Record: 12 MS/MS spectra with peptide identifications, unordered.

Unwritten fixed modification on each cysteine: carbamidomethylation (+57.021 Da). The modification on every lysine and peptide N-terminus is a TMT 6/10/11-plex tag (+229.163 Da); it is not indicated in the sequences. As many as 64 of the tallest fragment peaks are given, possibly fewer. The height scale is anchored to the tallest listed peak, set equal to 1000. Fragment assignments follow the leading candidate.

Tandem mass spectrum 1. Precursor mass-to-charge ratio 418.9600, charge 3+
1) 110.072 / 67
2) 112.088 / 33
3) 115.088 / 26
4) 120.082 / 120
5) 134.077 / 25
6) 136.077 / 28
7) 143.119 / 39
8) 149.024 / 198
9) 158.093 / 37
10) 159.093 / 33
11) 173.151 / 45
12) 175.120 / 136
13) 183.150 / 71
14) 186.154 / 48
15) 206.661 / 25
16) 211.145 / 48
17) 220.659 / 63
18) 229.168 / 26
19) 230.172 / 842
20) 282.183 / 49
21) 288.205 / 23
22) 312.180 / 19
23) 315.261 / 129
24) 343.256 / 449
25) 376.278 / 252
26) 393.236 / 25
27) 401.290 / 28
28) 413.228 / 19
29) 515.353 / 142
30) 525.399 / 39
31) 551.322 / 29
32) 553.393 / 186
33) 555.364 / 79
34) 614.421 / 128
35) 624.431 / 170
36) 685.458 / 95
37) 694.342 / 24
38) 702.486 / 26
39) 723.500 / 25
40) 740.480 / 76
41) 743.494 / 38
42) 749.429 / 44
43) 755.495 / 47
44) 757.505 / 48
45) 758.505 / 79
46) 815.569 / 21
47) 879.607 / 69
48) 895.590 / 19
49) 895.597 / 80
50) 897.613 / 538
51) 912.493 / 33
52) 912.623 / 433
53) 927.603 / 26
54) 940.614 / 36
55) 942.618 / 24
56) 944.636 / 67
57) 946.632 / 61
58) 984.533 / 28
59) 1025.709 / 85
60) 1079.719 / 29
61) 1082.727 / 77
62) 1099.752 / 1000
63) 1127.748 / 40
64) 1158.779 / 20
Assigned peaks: 376.278 = y1, 702.486 = y4, 815.569 = y5, 912.623 = y6, 343.256 = b1, 553.393 = b3, 624.431 = b4, 723.500 = b5, 879.607 = b6, 515.353 = y2-NH3, 614.421 = y3-NH3, 685.458 = y4-NH3, 895.590 = y6-NH3, 315.261 = a1, 525.399 = a3, 282.183 = int(PLA), 112.088 = imm R-NH3, 230.172 = cleaved tag
Proposed peptide: LPLAVRK
Est. probability: 0.99
Observed mass: 1253.858 Da
Order not shown by the fragments: none

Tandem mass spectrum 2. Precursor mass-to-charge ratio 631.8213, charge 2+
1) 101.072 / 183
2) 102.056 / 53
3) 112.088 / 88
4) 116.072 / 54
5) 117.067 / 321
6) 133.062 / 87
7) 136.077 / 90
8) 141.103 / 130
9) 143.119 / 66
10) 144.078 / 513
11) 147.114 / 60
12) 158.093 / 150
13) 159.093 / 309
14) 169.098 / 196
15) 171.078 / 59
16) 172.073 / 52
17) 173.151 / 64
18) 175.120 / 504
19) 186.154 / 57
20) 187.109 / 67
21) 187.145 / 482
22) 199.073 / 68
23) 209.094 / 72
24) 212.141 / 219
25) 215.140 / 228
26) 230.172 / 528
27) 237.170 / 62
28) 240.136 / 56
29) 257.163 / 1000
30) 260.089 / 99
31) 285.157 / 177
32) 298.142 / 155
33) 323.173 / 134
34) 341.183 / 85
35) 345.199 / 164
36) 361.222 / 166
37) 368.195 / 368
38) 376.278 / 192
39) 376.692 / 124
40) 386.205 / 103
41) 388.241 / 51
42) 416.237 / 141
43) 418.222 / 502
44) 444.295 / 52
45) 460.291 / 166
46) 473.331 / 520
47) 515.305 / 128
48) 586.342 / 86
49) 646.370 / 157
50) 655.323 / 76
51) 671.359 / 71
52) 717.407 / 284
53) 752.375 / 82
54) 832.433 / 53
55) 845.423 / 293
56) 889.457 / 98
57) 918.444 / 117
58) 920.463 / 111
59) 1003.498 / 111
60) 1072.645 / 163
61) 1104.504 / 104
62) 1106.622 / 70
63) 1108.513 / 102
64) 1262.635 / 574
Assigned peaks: 175.120 = y1, 418.222 = y3, 918.444 = y9, 345.199 = b1, 416.237 = b2, 515.305 = b3, 586.342 = b4, 845.423 = b7, 158.093 = y1-NH3, 388.241 = a2, 1262.635 = parent, 260.089 = int(SGD), 112.088 = imm R-NH3, 159.093 = imm W, 230.172 = cleaved tag
Proposed peptide: DAVASGDWGR
Est. probability: 0.99
Observed mass: 1261.628 Da
Order not shown by the fragments: S5-D7, W8-G9

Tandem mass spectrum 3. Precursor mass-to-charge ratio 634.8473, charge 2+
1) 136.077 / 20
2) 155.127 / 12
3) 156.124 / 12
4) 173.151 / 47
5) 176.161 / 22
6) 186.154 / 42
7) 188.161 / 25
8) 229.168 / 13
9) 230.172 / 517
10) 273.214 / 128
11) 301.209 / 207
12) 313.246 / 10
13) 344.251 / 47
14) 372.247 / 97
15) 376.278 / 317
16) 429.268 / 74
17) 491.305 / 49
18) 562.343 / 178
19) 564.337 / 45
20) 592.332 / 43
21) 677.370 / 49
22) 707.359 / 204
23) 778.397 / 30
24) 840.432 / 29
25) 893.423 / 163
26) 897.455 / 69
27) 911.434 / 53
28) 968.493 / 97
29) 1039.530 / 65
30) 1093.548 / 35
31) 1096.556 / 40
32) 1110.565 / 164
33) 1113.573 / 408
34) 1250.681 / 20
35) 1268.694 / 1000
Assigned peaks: 376.278 = y1, 491.305 = y2, 562.343 = y3, 677.370 = y4, 840.432 = y5, 897.455 = y6, 968.493 = y7, 301.209 = b1, 372.247 = b2, 429.268 = b3, 592.332 = b4, 707.359 = b5, 778.397 = b6, 893.423 = b7, 273.214 = a1, 344.251 = a2, 564.337 = a4, 1268.694 = parent, 136.077 = imm Y, 230.172 = cleaved tag
Proposed peptide: AAGYDADK
Est. probability: 0.99
Observed mass: 1267.680 Da
Order not shown by the fragments: none

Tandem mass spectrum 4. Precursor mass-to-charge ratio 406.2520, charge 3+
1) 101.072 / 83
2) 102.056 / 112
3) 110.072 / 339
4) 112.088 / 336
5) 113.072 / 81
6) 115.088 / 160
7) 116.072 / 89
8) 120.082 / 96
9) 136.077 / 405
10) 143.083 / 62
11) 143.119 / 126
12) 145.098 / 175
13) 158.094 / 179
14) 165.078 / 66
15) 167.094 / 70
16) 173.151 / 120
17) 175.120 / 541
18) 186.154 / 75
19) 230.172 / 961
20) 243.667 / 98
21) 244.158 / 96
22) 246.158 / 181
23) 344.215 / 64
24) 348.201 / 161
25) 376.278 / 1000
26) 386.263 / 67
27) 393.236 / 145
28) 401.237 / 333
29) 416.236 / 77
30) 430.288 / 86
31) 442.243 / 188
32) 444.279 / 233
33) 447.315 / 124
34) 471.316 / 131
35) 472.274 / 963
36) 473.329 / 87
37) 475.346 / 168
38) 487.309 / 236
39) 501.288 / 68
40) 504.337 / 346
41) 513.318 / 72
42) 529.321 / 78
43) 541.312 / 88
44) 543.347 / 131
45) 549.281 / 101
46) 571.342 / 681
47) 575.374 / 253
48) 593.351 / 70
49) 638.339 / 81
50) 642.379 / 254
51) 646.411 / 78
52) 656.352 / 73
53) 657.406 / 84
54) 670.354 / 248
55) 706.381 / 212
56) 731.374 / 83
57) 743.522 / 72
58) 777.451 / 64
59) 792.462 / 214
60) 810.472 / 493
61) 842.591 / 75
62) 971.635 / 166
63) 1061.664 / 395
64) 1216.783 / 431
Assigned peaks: 376.278 = y1, 504.337 = y2, 575.374 = y3, 646.411 = y4, 344.215 = b1, 401.237 = b2, 472.274 = b3, 571.342 = b4, 642.379 = b5, 487.309 = y2-NH3, 244.158 = y2-NH3++, 444.279 = a3, 543.347 = a4, 101.072 = imm Q, 230.172 = cleaved tag
Proposed peptide: NGAVAAQK
Est. probability: 0.99
Observed mass: 1215.734 Da
Order not shown by the fragments: none

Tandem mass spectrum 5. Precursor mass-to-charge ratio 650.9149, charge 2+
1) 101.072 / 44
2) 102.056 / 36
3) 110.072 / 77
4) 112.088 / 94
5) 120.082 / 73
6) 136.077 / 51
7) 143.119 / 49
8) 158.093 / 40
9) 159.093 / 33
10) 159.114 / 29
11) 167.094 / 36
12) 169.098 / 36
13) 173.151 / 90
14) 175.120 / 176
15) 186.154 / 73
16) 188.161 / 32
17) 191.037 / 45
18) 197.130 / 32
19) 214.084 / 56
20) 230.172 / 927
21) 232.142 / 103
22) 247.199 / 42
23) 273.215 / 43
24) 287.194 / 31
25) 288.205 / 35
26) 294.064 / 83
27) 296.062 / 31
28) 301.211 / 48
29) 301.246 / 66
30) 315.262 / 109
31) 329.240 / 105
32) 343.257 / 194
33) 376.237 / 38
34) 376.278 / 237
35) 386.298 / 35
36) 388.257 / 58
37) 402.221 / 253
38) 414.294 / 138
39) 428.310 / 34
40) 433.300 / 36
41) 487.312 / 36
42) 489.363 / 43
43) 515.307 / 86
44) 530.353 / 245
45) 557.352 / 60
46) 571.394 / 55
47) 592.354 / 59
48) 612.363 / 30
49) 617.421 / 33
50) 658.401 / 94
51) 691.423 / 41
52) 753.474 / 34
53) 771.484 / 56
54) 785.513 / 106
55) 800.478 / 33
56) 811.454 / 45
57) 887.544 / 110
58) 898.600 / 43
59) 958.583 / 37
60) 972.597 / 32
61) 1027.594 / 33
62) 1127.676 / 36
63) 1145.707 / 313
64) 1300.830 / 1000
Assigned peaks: 376.278 = y1, 433.300 = y2, 530.353 = y3, 972.597 = y7, 329.240 = b1, 428.310 = b2, 557.352 = b3, 658.401 = b4, 771.484 = b5, 753.474 = b5-H2O, 301.246 = a1, 1300.830 = parent, 102.056 = imm E, 230.172 = cleaved tag
Proposed peptide: VVETIPGK
Est. probability: 0.99
Observed mass: 1299.815 Da
Order not shown by the fragments: none

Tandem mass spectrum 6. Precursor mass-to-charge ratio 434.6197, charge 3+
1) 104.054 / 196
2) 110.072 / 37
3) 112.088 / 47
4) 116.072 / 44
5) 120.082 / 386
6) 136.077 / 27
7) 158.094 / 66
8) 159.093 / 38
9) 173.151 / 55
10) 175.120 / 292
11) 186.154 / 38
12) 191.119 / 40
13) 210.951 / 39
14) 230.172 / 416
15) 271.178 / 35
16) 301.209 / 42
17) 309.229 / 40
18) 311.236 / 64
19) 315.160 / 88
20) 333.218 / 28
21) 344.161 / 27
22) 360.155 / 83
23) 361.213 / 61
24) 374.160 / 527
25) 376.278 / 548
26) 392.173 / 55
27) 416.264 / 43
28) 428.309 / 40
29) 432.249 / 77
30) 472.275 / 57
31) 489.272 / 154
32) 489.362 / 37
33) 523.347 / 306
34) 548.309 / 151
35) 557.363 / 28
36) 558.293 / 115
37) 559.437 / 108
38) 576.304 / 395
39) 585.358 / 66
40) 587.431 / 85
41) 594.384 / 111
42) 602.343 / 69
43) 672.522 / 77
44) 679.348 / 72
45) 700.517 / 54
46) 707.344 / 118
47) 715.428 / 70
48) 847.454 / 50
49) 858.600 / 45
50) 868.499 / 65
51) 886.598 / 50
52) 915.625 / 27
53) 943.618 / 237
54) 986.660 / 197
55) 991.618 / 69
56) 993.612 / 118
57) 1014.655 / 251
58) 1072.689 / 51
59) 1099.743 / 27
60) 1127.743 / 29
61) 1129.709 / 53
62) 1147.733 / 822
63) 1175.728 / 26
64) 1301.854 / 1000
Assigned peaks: 175.120 = y1, 416.264 = y4, 602.343 = y5, 715.428 = y6, 587.431 = b1, 700.517 = b2, 886.598 = b3, 943.618 = b4, 1014.655 = b5, 1127.743 = b6, 158.094 = y1-NH3, 271.178 = y2-NH3, 559.437 = a1, 672.522 = a2, 858.600 = a3, 915.625 = a4, 986.660 = a5, 1099.743 = a6, 1301.854 = parent, 112.088 = imm R-NH3, 159.093 = imm W, 230.172 = cleaved tag
Proposed peptide: KIWGAIR
Est. probability: 0.99
Observed mass: 1300.837 Da
Order not shown by the fragments: none

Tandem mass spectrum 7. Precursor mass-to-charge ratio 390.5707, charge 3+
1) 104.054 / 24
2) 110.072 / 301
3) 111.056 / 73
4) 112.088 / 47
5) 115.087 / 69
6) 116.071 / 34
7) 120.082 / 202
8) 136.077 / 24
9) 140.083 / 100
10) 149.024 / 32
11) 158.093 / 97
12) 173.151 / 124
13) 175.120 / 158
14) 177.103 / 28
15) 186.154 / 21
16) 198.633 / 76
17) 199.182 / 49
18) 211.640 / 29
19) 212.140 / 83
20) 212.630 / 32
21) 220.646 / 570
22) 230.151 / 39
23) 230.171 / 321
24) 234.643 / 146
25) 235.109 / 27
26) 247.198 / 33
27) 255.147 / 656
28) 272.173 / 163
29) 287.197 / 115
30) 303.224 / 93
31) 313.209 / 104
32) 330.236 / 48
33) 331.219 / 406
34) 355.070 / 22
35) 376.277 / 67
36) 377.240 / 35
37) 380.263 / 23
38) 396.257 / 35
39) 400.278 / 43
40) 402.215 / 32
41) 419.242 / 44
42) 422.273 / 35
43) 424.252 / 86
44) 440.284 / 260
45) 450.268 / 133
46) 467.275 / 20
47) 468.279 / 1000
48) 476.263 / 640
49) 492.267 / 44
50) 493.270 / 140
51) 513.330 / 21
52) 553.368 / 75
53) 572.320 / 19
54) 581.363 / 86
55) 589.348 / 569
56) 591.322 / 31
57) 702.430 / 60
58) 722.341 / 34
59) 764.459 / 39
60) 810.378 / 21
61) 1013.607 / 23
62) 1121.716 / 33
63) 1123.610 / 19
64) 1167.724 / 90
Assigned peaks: 175.120 = y1, 272.173 = y2, 419.242 = y3, 476.263 = y4, 589.348 = y5, 702.430 = y6, 331.219 = b1, 468.279 = b2, 234.643 = b2++, 581.363 = b3, 158.093 = y1-NH3, 255.147 = y2-NH3, 402.215 = y3-NH3, 572.320 = y5-NH3, 450.268 = b2-H2O, 303.224 = a1, 440.284 = a2, 553.368 = a3, 110.072 = imm H, 112.088 = imm R-NH3, 120.082 = imm F, 230.171 = cleaved tag
Proposed peptide: THILGFPR
Est. probability: 0.99
Observed mass: 1168.690 Da
Order not shown by the fragments: none

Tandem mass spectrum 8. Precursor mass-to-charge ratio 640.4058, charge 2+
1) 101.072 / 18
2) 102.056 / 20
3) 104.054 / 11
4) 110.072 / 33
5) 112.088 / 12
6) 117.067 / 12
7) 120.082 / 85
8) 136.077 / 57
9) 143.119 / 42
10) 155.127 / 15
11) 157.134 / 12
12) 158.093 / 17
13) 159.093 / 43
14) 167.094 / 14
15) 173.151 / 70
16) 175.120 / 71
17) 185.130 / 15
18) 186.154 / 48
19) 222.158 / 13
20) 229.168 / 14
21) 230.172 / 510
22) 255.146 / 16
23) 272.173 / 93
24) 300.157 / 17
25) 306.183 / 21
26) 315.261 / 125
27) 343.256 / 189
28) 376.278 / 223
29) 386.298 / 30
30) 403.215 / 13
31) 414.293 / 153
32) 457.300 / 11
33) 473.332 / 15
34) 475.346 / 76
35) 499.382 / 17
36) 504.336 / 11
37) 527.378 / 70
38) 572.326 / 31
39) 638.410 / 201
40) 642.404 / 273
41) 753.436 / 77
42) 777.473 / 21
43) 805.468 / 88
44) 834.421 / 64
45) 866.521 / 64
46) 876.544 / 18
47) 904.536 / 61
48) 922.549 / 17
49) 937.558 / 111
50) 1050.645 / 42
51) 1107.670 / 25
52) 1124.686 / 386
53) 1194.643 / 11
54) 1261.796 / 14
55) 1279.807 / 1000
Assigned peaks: 376.278 = y1, 475.346 = y2, 638.410 = y3, 753.436 = y4, 866.521 = y5, 937.558 = y6, 343.256 = b1, 414.293 = b2, 527.378 = b3, 642.404 = b4, 805.468 = b5, 904.536 = b6, 315.261 = a1, 386.298 = a2, 499.382 = a3, 777.473 = a5, 876.544 = a6, 1279.807 = parent, 300.157 = int(ALD), 136.077 = imm Y, 230.172 = cleaved tag
Proposed peptide: LALDYVK
Est. probability: 0.99
Observed mass: 1278.797 Da
Order not shown by the fragments: none

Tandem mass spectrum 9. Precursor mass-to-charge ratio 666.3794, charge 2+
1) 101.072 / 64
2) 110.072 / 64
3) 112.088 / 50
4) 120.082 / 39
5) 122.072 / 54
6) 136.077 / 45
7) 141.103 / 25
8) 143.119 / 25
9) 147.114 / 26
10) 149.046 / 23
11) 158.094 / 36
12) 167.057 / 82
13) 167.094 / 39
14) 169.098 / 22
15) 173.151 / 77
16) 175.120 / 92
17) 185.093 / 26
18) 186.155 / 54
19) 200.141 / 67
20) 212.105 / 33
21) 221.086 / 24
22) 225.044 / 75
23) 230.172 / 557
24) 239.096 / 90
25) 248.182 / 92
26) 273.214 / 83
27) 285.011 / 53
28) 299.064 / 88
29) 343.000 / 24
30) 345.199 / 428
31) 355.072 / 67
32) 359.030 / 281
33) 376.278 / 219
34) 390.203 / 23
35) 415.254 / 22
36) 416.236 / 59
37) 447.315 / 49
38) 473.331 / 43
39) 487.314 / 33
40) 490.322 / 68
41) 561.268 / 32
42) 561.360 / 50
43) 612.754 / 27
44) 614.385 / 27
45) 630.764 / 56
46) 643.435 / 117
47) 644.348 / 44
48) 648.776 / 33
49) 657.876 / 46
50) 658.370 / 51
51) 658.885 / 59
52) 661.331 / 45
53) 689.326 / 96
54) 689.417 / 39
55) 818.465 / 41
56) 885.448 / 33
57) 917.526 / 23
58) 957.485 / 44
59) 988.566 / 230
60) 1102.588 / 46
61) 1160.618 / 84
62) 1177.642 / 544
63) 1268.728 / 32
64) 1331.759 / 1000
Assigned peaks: 376.278 = y1, 447.315 = y2, 643.435 = y4, 390.203 = b1, 561.268 = b3, 689.326 = b4, 885.448 = b6, 661.331 = a4, 1331.759 = parent, 101.072 = imm Q, 230.172 = cleaved tag
Proposed peptide: CNGQPVAK
Est. probability: 0.90
Observed mass: 1330.744 Da
Order not shown by the fragments: N2-G3, P5-V6

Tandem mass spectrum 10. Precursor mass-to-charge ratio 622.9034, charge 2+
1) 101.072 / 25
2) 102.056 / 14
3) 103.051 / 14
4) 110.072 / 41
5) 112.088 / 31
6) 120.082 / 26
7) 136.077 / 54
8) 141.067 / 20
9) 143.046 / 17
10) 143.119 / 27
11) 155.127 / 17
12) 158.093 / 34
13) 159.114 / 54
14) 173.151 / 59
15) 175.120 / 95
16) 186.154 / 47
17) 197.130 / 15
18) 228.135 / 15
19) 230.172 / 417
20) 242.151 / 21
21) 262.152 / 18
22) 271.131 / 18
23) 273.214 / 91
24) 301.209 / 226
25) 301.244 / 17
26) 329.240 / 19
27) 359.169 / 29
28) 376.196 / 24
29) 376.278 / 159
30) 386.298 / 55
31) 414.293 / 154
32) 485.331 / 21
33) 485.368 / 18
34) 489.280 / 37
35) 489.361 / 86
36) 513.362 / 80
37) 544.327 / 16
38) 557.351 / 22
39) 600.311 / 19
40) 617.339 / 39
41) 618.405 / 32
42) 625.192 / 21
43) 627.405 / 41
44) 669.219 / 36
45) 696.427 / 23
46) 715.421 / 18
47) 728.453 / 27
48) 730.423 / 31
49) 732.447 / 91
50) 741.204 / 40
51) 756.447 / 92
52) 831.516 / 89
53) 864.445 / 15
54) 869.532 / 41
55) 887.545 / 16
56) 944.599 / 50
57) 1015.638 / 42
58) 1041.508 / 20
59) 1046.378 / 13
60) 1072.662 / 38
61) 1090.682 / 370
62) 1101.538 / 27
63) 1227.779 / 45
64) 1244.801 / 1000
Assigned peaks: 376.278 = y1, 489.361 = y2, 618.405 = y3, 732.447 = y4, 831.516 = y5, 944.599 = y6, 301.209 = b1, 414.293 = b2, 513.362 = b3, 627.405 = b4, 756.447 = b5, 869.532 = b6, 715.421 = y4-NH3, 273.214 = a1, 386.298 = a2, 485.368 = a3, 728.453 = a5, 1244.801 = parent, 102.056 = imm E, 230.172 = cleaved tag
Proposed peptide: AIVNELK
Est. probability: 0.99
Observed mass: 1243.792 Da
Order not shown by the fragments: none

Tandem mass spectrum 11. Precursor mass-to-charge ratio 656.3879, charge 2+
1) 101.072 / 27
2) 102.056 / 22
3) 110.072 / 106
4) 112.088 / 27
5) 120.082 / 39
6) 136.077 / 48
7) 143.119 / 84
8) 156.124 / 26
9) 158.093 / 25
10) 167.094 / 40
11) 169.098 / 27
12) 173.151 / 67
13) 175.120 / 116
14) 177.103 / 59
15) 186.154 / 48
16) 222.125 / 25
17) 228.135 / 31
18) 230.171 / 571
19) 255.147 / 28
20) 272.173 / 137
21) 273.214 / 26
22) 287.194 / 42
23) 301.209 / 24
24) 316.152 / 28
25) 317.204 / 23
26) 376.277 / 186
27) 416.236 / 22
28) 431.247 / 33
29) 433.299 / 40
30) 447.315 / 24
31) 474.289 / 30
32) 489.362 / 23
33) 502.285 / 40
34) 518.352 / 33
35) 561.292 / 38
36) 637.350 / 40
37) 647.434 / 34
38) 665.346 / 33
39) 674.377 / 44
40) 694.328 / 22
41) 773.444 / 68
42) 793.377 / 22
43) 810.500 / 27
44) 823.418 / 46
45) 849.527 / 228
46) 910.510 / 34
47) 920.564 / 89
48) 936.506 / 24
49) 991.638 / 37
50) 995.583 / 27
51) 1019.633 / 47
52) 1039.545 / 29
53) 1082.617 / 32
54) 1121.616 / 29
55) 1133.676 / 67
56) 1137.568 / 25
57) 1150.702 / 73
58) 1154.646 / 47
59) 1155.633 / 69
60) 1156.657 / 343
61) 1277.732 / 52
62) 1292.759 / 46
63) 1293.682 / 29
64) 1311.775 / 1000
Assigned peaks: 376.277 = y1, 489.362 = y2, 647.434 = y4, 810.500 = y5, 287.194 = b1, 431.247 = b3, 502.285 = b4, 665.346 = b5, 823.418 = b7, 936.506 = b8, 474.289 = a4, 637.350 = a5, 1311.775 = parent, 136.077 = imm Y, 230.171 = cleaved tag
Proposed peptide: GSGAYGTLK
Est. probability: 0.90
Observed mass: 1310.761 Da
Order not shown by the fragments: S2-G3, G6-T7

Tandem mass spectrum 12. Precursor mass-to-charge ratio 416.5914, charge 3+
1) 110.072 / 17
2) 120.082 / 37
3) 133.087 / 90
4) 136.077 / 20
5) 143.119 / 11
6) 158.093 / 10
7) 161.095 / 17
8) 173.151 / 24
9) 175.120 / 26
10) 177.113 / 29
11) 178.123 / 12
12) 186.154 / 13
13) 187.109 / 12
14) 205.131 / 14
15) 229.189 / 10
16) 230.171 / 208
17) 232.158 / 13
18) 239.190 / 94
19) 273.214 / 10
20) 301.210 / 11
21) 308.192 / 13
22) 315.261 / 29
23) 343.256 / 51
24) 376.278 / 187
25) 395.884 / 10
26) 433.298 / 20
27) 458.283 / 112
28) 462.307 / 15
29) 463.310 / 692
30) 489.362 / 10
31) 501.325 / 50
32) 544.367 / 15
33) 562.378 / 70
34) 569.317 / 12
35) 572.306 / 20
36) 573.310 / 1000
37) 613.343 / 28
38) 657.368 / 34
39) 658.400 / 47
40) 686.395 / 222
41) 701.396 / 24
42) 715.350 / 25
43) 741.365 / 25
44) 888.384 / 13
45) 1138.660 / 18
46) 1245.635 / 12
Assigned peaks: 376.278 = y1, 463.310 = y2, 232.158 = y2++, 562.378 = y3, 343.256 = b1, 458.283 = b2, 573.310 = b3, 686.395 = b4, 544.367 = y3-H2O, 315.261 = a1, 658.400 = a4, 187.109 = int(VS), 230.171 = cleaved tag
Proposed peptide: LDDLVSK
Est. probability: 0.99
Observed mass: 1246.752 Da
Order not shown by the fragments: none

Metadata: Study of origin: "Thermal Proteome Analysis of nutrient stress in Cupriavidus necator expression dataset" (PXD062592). The analysed material came from Cupriavidus necator H16. Cells lysed in urea or heated over a 30–100 °C gradient then lysed; tryptic digestion, TMT-10plex labelling for thermal profiling; nano-LC C18, 300 min gradient; Q Exactive positive mode, top-12 DDA HCD; MaxQuant search. The peptides result from digestion with trypsin. Run on Q Exactive. Note that fragments of known charge are reported as if singly charged.